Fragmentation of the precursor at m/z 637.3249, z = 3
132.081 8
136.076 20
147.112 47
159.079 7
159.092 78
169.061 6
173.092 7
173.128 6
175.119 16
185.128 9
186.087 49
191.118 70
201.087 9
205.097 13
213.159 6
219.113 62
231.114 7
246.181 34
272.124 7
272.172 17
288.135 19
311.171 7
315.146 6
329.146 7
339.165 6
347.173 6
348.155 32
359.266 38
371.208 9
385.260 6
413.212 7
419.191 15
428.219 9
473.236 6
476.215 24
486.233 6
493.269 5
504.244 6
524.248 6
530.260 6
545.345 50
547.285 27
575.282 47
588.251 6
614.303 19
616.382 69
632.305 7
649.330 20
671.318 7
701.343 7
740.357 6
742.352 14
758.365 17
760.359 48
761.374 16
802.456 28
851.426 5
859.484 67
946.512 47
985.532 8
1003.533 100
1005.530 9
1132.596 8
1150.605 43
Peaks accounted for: 147.112 y1 +K; 246.181 y2 +V; 359.266 y3 +L; 545.345 y4 +W; 616.382 y5 +A; 802.456 y6 +W; 859.484 y7 +G; 946.512 y8 +S; 1003.533 y9 +G; 1150.605 y10 +F; 219.113 b2 +FA; 348.155 b3 +E; 419.191 b4 +A; 476.215 b5 +G; 575.282 b6 +V; 632.305 b7 +G; 760.359 b8 +Q; 985.532 y9-H2O; 493.269 y9-H2O++; 1132.596 y10-H2O; 742.352 b8-H2O; 191.118 a2; 547.285 a6; 173.092 internal AE-CO; 186.087 internal GQ; 201.087 internal AE; 205.097 internal FG; 213.159 internal LV; 272.124 internal AEA; 315.146 internal GWA; 329.146 internal AEAG; 371.208 internal AWL; 159.092 immonium W
Proposed sequence: FAEAGVGQFGSGWAWLVK
Chance of being right: 99%
Modifications: none
Chemical formula: C92H128N22O23
Precursor mass error: +0.3 ppm
Matched intensity: 78%
Cleavages seen: 16 of 17
From protein: Superoxide dismutase (Pden_0518, A1AZD6)
Protein positions: 118-135
Taxon: Paracoccus denitrificans
Precursor neutral mass: 1908.953 Da
Order not fixed by the main ion series: F1-A2

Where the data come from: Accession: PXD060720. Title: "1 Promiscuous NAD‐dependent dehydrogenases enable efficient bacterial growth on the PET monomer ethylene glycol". Sample source (organism): Paracoccus denitrificans SD1. Conditions of this sample: material: cells. For digestion, trypsin was used. Note that the data were acquired on Orbitrap Exploris 480 with HCD fragmentation.